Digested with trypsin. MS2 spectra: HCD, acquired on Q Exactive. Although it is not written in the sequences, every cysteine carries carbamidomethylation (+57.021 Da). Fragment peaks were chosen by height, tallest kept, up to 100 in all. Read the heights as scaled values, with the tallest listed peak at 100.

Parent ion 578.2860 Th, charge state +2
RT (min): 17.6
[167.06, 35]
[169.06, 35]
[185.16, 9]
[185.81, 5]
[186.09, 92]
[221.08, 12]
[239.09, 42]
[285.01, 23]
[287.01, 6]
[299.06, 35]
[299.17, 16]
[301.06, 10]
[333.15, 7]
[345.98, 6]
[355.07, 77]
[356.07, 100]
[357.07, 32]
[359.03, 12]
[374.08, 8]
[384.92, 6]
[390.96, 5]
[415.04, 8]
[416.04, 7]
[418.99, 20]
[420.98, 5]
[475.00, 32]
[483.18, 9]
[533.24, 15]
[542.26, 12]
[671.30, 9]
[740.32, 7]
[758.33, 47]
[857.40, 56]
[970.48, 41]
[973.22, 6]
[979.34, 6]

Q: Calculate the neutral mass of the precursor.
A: (m/z − 1.00728) × 2 = 1154.557 Da.

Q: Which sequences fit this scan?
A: GQIVSEHEEK
Probability correct: 0.99

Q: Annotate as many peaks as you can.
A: 169.06 b2-NH3; 186.09 b2; 299.17 b3; 483.18 internal SEHE; 542.26 y4; 671.30 y5; 740.32 y6-H2O; 758.33 y6; 857.40 y7; 970.48 y8

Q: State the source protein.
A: 3-dehydroquinate synthase homolog (aq_1922, O67751), residues 142 to 151.

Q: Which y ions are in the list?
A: y4, y5, y6, y7 and y8.

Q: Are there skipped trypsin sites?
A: None.

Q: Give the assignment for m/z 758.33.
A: The signal at m/z 758.33 is annotated y6: the last 6 residues (SEHEEK), charge 1+.